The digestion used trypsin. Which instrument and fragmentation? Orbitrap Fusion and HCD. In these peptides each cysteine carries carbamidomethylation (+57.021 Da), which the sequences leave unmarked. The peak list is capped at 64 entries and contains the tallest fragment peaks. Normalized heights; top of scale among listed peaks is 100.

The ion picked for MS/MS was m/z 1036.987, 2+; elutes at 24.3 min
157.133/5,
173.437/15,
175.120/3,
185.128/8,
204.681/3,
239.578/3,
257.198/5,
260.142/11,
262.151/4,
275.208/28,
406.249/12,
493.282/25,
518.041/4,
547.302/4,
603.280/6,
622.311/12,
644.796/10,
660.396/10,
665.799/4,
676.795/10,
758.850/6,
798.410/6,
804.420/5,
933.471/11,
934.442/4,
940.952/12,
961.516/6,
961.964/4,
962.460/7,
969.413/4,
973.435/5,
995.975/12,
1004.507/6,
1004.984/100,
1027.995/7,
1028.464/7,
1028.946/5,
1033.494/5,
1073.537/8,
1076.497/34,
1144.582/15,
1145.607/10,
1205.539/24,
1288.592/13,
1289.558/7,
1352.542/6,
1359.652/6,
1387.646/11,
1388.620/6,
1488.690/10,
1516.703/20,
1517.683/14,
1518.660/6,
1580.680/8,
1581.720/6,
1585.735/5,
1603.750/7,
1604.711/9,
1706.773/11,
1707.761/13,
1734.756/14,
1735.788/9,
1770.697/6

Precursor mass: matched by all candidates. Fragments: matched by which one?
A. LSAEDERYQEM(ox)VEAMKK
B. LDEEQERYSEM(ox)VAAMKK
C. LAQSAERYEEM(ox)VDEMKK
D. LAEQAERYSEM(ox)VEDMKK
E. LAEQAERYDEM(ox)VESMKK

E

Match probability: 99%
Peak labels: 157.133 [a2], 185.128 [b2], 257.198 [y2-H2O], 275.208 [y2], 406.249 [y3], 493.282 [y4], 603.280 [b10^2+], 622.311 [y5], 676.795 [b11^2+], 798.410 [b7], 933.471 [y8-CH4SO], 1004.984 [p-CH4SO^2+], 1027.995 [p-H2O^2+], 1028.464 [p-NH3^2+], 1076.497 [b9], 1205.539 [b10], 1387.646 [b12-CH4SO], 1580.680 [b13], 1734.756 [b15-CH4SO]